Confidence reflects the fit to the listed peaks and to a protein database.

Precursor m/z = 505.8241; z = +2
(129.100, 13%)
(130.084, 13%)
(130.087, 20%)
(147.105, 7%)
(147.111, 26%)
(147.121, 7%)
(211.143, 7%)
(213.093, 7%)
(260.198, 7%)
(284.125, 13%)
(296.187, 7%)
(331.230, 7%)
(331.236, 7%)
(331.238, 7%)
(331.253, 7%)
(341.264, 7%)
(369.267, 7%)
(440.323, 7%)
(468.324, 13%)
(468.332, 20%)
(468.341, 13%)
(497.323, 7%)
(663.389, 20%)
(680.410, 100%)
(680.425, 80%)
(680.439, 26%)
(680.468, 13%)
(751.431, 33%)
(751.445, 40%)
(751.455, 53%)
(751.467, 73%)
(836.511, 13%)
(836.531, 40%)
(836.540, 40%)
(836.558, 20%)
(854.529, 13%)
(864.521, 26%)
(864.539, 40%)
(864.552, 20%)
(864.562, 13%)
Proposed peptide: RLVVPDALK
Estimated confidence: 0.99
Molecular formula: C46H83N13O12; Monoisotopic mass: 1009.6284 Da; Precursor error: +5.2 ppm; Share of listed intensity explained: 43%; Bond coverage: 6 of 8; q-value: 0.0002; Protein match: 60S ribosomal protein L13a (CHLRE_12g532550v5, A0A2K3D4X3); Position in protein: 103-111; Protein's organism: Chlamydomonas reinhardtii; Observed mass: 1009.634 Da
Peak identities:
130.09 → y(1)-NH3
147.11 → y(1)
260.20 → y(2)
284.13 → internal-PDA
331.24 → y(3)
341.26 → a(3)
369.27 → b(3)
468.33 → b(4)
663.39 → b(6)-NH3
680.41 → b(6)
751.45 → b(7)
836.53 → y(8)-H2O
836.54 → a(8)
854.53 → y(8)
864.52 → b(8)

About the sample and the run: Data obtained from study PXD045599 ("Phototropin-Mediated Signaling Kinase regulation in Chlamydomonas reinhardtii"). Species sampled: Chlamydomonas reinhardtii. Digest: trypsin. Instrument of acquisition: TripleTOF 5600.